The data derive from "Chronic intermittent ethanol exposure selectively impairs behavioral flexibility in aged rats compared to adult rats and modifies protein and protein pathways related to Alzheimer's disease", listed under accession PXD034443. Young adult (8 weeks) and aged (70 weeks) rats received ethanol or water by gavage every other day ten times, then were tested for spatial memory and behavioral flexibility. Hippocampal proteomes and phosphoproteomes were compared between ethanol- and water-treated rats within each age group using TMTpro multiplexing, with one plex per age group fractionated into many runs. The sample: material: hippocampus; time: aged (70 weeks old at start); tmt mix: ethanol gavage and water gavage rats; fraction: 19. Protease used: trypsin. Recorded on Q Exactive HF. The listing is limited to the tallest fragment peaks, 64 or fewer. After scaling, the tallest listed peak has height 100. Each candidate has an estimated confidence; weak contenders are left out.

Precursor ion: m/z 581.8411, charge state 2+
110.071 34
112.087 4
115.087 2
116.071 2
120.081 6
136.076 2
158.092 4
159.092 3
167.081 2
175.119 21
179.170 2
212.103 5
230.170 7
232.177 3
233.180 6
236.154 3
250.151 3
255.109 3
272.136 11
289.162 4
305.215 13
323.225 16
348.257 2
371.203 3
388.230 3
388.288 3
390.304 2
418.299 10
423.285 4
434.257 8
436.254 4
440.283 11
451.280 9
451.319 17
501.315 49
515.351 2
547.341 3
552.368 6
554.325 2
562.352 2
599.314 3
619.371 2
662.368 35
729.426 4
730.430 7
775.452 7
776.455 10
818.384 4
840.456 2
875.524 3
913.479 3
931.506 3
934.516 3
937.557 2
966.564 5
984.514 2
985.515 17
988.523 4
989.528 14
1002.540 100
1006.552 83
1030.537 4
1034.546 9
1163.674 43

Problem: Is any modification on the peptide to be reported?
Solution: Yes, report a TMTpro tag on the N-terminus.

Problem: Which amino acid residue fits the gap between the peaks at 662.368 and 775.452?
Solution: The interval measures 113.084 and matches leucine or isoleucine (L/I), residue mass 113.084.

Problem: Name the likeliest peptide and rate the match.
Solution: [TMTpro]-EIDLVNR
Estimated confidence: very strong

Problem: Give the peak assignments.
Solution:
112.087: imm(R-NH3)
158.092: y1-NH3+
175.119: y1+
272.136: y2-NH3+
289.162: y2+
305.215: tag ion
371.203: y3-NH3+
388.230: y3+
434.257: b1+
501.315: y4+
547.341: b2+
599.314: y5-NH3+
662.368: b3+
729.426: y6+
775.452: b4+

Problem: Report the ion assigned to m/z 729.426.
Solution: The peak at m/z 729.426 is assigned to y6+, which represents the last 6 residues (IDLVNR), charge 1+.

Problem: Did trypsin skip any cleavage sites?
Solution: Zero.

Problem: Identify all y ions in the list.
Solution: y1, y2, y3, y4 and y6.